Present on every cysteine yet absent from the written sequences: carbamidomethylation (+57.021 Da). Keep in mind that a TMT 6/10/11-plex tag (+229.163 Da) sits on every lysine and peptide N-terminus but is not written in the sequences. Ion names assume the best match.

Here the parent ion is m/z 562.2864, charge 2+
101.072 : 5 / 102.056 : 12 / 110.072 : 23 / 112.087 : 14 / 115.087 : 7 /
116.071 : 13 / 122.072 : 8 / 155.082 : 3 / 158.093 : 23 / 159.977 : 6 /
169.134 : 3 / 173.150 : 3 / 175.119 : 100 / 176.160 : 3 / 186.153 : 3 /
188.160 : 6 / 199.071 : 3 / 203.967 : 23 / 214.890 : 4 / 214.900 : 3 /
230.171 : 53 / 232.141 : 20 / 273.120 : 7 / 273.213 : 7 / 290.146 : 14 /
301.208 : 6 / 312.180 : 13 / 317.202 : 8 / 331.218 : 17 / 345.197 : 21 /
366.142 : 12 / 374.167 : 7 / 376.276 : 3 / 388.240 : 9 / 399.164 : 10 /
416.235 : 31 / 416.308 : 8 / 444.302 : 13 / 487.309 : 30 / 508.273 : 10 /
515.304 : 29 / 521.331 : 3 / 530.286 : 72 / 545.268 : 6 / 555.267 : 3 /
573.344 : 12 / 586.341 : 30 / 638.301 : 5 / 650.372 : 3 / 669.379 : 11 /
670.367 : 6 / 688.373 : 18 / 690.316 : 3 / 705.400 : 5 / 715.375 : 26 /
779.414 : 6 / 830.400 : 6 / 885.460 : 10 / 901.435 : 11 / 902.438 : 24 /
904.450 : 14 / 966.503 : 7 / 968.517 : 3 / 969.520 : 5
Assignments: y1 +R 175.119 | y2 +D 290.146 | b1 +D 345.197 | b2 +A 416.235 | b3 +V 515.304 | b4 +A 586.341 | y1-NH3 158.093 | y2-NH3 273.120 | y3-NH3 374.167 | y5-CH4SO 545.268 | y7-CH4SO 715.375 | b5-CH4SO 669.379 | a1 317.202 | a2 388.240 | a3 487.309 | parent-CH4SO^2 530.286 | imm(R-NH3) 112.087 | cleaved tag 230.171
Likeliest peptide: DAVAM(ox)TDR, confident
Chemical formula: C42[13C]4H79N12[15N]O17S | Theoretical neutral mass: 1122.5542 Da | Error: +3.6 ppm | Share of listed intensity explained: 56% | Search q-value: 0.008 | Protein: Fibronectin type III and SPRY domain-containing protein 2 (Fsd2, Q8BZ52) | Location: 290-297 | Protein's organism: Mus musculus | Neutral mass: 1122.558 Da

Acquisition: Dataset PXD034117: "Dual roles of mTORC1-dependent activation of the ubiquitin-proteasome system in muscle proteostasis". Species: Mus musculus. Recorded for this sample: material: skeletal muscle. The digesting enzyme was trypsin. Recorded on Q Exactive HF.